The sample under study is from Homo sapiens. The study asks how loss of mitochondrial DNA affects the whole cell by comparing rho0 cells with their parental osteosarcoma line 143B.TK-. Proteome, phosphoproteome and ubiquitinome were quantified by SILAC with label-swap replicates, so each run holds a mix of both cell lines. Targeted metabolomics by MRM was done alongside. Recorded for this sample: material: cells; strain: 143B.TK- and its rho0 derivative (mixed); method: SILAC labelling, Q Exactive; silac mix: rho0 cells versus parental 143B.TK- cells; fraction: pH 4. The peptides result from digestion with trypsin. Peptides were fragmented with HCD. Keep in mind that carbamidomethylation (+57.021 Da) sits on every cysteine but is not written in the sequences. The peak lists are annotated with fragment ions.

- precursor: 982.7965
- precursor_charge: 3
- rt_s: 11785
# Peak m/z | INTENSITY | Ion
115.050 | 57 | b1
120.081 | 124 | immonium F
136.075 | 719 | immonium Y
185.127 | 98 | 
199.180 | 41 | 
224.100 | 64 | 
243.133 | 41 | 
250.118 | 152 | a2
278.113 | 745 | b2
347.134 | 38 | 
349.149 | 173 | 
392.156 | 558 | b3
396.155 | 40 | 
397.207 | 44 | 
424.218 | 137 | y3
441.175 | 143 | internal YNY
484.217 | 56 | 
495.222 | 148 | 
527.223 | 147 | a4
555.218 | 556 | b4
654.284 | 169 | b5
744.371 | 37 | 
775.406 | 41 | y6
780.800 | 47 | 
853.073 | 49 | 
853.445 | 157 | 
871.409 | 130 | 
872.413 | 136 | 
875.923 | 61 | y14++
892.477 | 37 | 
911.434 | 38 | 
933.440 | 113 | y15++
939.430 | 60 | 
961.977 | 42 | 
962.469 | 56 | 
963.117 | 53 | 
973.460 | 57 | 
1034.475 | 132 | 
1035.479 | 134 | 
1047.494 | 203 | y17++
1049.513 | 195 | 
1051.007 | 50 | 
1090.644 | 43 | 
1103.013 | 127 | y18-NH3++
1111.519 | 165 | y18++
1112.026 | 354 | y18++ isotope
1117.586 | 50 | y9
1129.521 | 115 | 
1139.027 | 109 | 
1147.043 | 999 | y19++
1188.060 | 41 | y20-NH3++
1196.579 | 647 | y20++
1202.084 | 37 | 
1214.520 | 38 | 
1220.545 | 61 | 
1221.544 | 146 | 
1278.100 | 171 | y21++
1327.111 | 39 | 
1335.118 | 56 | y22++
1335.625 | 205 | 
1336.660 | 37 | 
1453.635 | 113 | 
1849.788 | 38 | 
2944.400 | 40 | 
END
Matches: {"[+43.0058]-AYNYVAQEVDDYHAFQTLTHIYNK": "very high"}
PTMs: carbamylation on the N-terminus; Calculated mass: 2945.3620 Da; Precursor mass error: +1.9 ppm; Bond coverage: 12 of 23; Neutral mass: 2945.368 Da; Stretches of unproven order: E8-V9, D11-F15, Q16-L18, T19-I21, Y22-K24